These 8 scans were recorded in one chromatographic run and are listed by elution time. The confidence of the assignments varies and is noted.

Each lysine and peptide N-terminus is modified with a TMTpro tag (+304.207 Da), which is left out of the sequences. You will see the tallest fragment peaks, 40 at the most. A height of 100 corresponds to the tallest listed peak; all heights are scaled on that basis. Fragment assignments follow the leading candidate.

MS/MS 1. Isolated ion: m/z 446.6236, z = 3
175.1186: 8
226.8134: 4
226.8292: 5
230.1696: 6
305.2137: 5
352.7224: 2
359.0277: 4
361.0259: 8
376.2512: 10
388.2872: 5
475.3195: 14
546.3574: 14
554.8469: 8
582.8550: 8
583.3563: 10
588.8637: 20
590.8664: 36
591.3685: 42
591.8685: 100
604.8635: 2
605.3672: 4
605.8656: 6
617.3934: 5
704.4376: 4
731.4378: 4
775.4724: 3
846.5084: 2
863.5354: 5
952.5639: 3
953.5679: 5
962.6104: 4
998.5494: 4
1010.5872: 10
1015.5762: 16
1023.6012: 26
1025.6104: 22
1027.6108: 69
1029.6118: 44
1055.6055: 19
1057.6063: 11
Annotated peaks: 175.12 (y1), 863.54 (y5), 962.61 (y6), 376.25 (b1), 475.32 (b2), 546.36 (b3), 617.39 (b4), 731.44 (b5), 704.44 (y3-NH3), 352.72 (y3-NH3²⁺), 775.47 (y4-NH3), 846.51 (y5-NH3), 305.21 (cleaved tag)
Putative peptide: AVAANKR
Probability: 0.90
Modified residues: only the fixed ones; Precursor error: +4.0 ppm; Cleavages seen: 6 of 6; Residues the ladder does not order: none

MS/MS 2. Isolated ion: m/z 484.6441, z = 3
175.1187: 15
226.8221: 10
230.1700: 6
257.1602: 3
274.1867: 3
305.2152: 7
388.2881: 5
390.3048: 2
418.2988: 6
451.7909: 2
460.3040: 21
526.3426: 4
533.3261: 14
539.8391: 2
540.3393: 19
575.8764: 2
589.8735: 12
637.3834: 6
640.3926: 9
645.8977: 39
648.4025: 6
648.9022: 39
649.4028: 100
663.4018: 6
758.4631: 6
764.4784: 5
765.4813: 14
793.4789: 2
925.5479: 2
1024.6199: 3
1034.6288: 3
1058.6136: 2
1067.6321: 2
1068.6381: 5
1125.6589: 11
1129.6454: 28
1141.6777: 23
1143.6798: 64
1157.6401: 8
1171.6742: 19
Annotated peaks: 175.12 (y1), 274.19 (y2), 460.30 (y5²⁺), 1034.63 (y6), 418.30 (b1), 533.33 (b2), 540.34 (b4²⁺), 589.87 (b5²⁺), 257.16 (y2-NH3), 451.79 (y5-NH3²⁺), 390.30 (a1), 305.22 (cleaved tag)
Putative peptide: IDNKVVR
Probability: 0.99
Modified residues: only the fixed ones; Precursor error: -0.8 ppm; Cleavages seen: 5 of 6; Residues the ladder does not order: N3-K4

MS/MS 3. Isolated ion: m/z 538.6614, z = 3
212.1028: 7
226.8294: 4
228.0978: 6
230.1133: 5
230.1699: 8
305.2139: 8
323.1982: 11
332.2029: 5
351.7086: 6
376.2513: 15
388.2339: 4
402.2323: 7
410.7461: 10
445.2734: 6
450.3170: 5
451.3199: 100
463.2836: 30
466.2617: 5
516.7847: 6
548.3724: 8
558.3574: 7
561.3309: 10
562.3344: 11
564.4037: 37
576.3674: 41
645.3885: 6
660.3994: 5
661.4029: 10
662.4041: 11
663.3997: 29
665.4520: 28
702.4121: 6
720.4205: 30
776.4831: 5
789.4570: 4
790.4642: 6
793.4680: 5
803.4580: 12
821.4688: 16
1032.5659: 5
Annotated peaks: 451.32 (y1), 564.40 (y2), 665.45 (y3), 376.25 (b1), 463.28 (b2), 576.37 (b3), 663.40 (b4), 720.42 (b5), 821.47 (b6), 776.48 (y4-NH3), 445.27 (b2-H2O), 558.36 (b3-H2O), 645.39 (b4-H2O), 702.41 (b5-H2O), 803.46 (b6-H2O), 1032.57 (b8-H2O), 548.37 (a3), 212.10 (TQ-H2O internal), 230.11 (TQ internal), 305.21 (cleaved tag)
Putative peptide: ASLSGTQTIK
Probability: 0.99
Modified residues: only the fixed ones; Precursor error: -1.3 ppm; Cleavages seen: 9 of 9; Residues the ladder does not order: none

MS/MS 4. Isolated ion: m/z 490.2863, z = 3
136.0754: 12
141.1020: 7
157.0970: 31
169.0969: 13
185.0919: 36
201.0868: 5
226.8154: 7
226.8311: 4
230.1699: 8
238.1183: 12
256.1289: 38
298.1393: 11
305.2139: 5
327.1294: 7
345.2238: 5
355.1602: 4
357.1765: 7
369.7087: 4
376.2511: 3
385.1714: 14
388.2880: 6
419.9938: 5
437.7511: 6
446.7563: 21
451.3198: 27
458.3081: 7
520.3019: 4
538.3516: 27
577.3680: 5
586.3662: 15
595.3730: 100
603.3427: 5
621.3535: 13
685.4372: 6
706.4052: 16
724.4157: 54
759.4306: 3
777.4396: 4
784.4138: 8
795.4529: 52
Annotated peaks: 345.22 (y3), 458.31 (y4), 586.37 (y5), 685.44 (y6), 520.30 (b3), 621.35 (b4), 784.41 (b5), 603.34 (b4-H2O), 136.08 (imm. Y), 305.21 (cleaved tag)
Putative peptide: SAGTYVQIVAR
Probability: 0.90
Modified residues: only the fixed ones; Precursor error: +0.0 ppm; Cleavages seen: 6 of 10; Residues the ladder does not order: S1-G3, V9-R11

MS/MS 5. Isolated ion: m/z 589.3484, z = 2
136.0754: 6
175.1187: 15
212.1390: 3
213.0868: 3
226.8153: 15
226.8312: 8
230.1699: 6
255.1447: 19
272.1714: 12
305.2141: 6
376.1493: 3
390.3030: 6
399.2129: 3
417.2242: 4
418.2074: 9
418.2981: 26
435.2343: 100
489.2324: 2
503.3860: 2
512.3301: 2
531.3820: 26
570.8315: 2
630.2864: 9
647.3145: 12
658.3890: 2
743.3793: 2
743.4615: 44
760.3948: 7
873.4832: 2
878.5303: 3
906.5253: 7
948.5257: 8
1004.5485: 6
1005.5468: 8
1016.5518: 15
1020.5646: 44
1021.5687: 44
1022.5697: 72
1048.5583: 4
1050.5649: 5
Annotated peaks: 175.12 (y1), 272.17 (y2), 435.23 (y3), 647.31 (y5), 760.39 (y6), 418.30 (b1), 531.38 (b2), 743.46 (b4), 906.53 (b5), 255.14 (y2-NH3), 417.22 (y3-H2O), 418.21 (y3-NH3), 630.29 (y5-NH3), 390.30 (a1), 503.39 (a2), 878.53 (a5), 213.09 (PD internal), 376.15 (PDY internal), 489.23 (LPDY internal), 136.08 (imm. Y), 305.21 (cleaved tag)
Putative peptide: LLPDYPR
Probability: 0.99
Modified residues: only the fixed ones; Precursor error: -0.4 ppm; Cleavages seen: 5 of 6; Residues the ladder does not order: P3-D4

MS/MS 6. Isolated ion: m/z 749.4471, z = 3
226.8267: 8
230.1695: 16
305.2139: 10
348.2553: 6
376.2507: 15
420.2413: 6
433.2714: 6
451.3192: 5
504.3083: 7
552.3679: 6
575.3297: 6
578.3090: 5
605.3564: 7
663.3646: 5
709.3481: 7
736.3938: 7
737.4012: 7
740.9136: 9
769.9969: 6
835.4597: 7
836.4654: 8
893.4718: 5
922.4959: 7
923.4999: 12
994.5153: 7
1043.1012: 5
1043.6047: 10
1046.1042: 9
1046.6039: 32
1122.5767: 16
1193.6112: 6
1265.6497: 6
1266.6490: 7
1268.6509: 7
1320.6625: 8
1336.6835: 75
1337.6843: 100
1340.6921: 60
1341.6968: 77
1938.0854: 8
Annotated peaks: 451.32 (y1), 552.37 (y2), 420.24 (b1), 578.31 (b3), 709.35 (b4), 740.91 (b8²⁺), 305.21 (cleaved tag)
Putative peptide: DGTMPEKLTLTK
Probability: 0.45
Runners-up: DGTMPEKLTITK, 0.45
Mass alone cannot separate the I and L versions.
Further peaks fit a co-eluting peptide: AGATMVSPFVGR, 2+, precursor 748.91. Ions: 433.27 (b2), 504.31 (b3), 575.33 (y5), 605.36 (b4), 736.39 (b5), 835.46 (b6), 922.50 (b7)

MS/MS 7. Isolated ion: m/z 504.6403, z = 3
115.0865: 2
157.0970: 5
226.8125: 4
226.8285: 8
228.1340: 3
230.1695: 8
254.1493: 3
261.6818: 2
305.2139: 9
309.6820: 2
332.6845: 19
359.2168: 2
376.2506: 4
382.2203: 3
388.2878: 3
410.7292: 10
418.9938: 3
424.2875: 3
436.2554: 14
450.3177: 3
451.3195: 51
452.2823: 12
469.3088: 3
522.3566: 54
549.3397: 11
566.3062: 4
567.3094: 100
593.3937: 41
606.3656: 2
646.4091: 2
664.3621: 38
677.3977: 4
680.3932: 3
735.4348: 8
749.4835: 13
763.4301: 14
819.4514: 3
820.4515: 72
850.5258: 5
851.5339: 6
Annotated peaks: 451.32 (y1), 522.36 (y2), 261.68 (y2²⁺), 593.39 (y3), 749.48 (y5), 452.28 (b1), 567.31 (b2), 664.36 (b3), 763.43 (b4), 820.45 (b5), 424.29 (a1), 735.43 (a4), 157.10 (VG internal), 228.13 (GVA internal), 254.15 (PVG internal), 305.21 (cleaved tag)
Putative peptide: FDPVGVAAK
Probability: 0.99
Modified residues: only the fixed ones; Precursor error: -0.9 ppm; Cleavages seen: 8 of 8; Residues the ladder does not order: none

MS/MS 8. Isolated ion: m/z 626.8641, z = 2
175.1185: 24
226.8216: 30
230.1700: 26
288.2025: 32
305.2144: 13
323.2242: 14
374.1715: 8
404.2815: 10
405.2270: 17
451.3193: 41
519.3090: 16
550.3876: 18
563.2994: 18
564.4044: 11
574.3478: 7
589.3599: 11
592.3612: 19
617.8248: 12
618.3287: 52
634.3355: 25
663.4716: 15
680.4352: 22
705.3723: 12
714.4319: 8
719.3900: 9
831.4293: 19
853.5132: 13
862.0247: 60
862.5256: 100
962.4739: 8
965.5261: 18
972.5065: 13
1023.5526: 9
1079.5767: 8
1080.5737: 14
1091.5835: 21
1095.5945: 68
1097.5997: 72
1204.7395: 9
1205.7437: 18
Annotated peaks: 175.12 (y1), 288.20 (y2), 592.36 (b3), 965.53 (b6), 574.35 (b3-H2O), 305.21 (cleaved tag)
Putative peptide: SLSPFEIR
Probability: 0.90
Modified residues: only the fixed ones; Precursor error: -0.9 ppm; Cleavages seen: 3 of 7; Residues the ladder does not order: S1-S3, P4-E6

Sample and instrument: Proteolysis was carried out with trypsin. Instrument: Orbitrap Fusion Lumos.